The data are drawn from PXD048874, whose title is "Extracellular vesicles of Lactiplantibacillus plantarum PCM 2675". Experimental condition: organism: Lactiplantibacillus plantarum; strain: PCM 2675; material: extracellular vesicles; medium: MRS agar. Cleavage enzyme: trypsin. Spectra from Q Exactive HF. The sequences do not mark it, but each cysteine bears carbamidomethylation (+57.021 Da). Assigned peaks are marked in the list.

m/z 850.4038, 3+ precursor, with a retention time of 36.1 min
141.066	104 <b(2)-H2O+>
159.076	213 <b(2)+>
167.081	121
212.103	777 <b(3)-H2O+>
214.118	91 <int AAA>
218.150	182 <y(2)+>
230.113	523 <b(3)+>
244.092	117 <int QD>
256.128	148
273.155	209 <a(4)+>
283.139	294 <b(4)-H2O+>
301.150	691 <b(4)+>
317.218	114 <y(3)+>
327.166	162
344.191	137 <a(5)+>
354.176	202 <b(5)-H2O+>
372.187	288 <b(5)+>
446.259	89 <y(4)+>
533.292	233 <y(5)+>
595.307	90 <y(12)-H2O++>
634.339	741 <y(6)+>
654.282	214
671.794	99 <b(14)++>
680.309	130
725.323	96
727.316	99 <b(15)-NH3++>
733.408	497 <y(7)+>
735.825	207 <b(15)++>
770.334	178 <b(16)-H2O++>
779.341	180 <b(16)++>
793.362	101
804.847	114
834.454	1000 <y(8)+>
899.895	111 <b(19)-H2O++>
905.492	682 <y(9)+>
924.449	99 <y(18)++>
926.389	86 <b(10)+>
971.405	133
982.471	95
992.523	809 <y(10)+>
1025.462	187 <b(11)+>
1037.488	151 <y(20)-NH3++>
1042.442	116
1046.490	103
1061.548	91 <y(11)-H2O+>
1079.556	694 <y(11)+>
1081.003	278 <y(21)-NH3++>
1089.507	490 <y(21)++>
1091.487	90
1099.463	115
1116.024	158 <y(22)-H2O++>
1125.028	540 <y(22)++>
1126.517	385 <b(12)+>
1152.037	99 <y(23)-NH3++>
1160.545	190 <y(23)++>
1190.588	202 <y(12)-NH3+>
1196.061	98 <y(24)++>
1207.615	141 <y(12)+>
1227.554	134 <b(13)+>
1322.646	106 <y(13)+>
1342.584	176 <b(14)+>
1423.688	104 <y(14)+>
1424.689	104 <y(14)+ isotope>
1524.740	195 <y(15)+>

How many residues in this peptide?
26 residues.

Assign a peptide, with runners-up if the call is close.
ASAAASQDSHVTTDQSSATVTSEVAK (0.99)

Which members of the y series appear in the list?
y2, y3, y4, y5, y6, y7, y8, y9, y10, y11, y12, y13, y14, y15, y18, y21, y22, y23 and y24.

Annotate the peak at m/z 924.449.
The ion y(18)++ accounts for m/z 924.449: the last 18 residues (SHVTTDQSSATVTSEVAK), charge 2+.

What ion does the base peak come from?
The peak at m/z 834.454 is assigned to y(8)+, which represents the last 8 residues (TVTSEVAK), charge 1+.

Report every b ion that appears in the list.
b2, b3, b4, b5, b10, b11, b12, b13, b14, b15 and b16.